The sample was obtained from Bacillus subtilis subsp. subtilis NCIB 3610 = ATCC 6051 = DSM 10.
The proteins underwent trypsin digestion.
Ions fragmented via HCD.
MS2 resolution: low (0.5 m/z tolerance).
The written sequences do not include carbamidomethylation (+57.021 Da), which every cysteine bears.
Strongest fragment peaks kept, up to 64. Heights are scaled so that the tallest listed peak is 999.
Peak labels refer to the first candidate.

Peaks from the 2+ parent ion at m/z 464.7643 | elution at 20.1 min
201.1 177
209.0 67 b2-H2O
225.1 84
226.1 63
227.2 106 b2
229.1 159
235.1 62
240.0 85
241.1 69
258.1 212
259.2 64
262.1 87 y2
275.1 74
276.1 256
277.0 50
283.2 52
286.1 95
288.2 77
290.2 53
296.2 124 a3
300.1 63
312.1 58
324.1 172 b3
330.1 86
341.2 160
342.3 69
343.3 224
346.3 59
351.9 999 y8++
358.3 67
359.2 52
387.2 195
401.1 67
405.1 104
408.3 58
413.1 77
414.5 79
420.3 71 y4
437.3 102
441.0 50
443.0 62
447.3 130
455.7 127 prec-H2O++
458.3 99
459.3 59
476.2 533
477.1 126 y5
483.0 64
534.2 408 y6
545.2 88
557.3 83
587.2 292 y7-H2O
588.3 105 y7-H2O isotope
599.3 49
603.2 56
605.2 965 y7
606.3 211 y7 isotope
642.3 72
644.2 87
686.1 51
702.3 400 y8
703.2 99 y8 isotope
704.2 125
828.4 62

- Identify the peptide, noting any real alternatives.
  ILPAGGSASR
Confidence in the match: 99%

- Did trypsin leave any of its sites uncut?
  None present.

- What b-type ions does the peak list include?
  b2 and b3.

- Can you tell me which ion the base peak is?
  The m/z 351.9 peak is y8++, meaning the last 8 residues (PAGGSASR), charge 2+.

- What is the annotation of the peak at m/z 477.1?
  The ion observed at m/z 477.1 is y5. It represents the last 5 residues (GSASR), charge 1+.